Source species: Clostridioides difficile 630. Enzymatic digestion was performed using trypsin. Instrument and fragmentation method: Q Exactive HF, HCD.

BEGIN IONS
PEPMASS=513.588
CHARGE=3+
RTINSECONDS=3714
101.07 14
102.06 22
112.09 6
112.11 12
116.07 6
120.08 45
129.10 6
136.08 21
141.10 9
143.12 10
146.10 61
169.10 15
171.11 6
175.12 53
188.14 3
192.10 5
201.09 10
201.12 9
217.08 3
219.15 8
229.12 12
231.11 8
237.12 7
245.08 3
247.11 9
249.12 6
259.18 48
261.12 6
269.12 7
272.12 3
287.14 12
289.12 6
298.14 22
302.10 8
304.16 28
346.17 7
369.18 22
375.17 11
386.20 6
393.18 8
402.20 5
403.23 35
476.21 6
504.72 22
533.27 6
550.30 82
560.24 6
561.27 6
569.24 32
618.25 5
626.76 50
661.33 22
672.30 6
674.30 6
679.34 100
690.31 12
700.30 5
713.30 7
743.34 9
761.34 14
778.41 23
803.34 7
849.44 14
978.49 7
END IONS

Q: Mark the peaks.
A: 175.12 (y1 +R), 304.16 (y2 +E), 403.23 (y3 +V), 550.30 (y4 +F), 679.34 (y5 +E), 778.41 (y6 +V), 849.44 (y7 +A), 978.49 (y8 +E), 393.18 (b3 +YTQ), 561.27 (b5 +PA), 690.31 (b6 +E), 761.34 (b7 +A), 287.14 (y2-NH3), 386.20 (y3-NH3), 533.27 (y4-NH3), 661.33 (y5-H2O), 247.11 (b2-H2O), 375.17 (b3-H2O), 672.30 (b6-H2O), 743.34 (b7-H2O), 237.12 (a2), 141.10 (int PA-CO), 143.12 (int AV-CO), 169.10 (int PA), 171.11 (int AV), 201.09 (int AE), 201.12 (int VE-CO), 229.12 (int VE), 272.12 (int AEA), 298.14 (int PAE), 369.18 (int PAEA), 101.07 (Imm-Q), 102.06 (Imm-E), 112.09 (Imm-R-NH3), 120.08 (Imm-F), 136.08 (Imm-Y)

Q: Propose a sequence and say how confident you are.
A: YTQPAEAVEFVER (prob. 99%)

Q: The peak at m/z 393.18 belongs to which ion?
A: The m/z 393.18 peak is b3, meaning the first 3 residues (YTQ), charge 1+.